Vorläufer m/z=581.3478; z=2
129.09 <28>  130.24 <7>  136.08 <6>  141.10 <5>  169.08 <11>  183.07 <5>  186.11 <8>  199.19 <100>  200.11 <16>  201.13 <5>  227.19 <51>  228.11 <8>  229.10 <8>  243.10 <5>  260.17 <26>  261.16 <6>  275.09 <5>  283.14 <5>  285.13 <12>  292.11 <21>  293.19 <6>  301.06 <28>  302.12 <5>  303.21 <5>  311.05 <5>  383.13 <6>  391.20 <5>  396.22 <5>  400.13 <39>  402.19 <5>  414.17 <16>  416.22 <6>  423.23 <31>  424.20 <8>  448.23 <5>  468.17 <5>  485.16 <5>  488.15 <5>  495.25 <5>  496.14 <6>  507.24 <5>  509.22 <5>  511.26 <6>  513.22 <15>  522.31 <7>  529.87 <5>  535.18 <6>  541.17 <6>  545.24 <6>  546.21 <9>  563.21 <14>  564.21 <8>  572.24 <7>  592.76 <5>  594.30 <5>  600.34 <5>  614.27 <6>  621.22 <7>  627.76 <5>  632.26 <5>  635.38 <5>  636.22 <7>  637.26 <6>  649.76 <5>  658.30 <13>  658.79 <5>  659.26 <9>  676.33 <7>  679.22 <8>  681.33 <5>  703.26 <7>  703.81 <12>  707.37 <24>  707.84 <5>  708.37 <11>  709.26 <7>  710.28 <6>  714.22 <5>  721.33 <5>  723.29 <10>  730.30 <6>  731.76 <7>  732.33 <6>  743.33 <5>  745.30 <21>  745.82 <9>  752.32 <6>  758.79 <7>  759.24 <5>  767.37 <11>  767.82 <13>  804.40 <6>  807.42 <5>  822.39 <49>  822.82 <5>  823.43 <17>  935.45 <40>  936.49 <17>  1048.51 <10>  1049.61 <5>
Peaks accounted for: y2+ (260.17) | y3+ (423.23) | y4+ (522.31) | y6+ (707.37) | y7+ (822.39) | y8+ (935.45) | y9+ (1048.51) | b2+ (227.19) | y2-NH3+ (243.10) | y7-H2O+ (804.40) | b7-H2O+ (721.33) | a2+ (199.19) | Imm-Y (136.08) | y3+ M+1 (424.20) | y8+ M+1 (936.49) | y9+ M+1 (1049.61)
First choice: LLIDGQVYKL
Posterior probability: 99%
Mods: none; Molecular formula: C55H92N12O15; Calculated monoisotopic mass: 1160.6805 Da; Precursor mass error: +0.5 ppm; Share of listed intensity explained: 36%; Bonds covered: 7 of 9; From protein: Transposase (Tery_3743, Q10Y78); Location: 307-316; Protein's organism: Trichodesmium erythraeum; Neutral mass: 1160.681 Da; Residues whose order the peaks leave open: G5-Q6, K9-L10

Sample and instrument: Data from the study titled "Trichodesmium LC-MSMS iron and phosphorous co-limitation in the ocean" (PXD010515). Organism of origin: Trichodesmium erythraeum IMS101. For digestion, trypsin was used. Spectrometer: Orbitrap Fusion. MS2 resolution: low (0.5 m/z tolerance).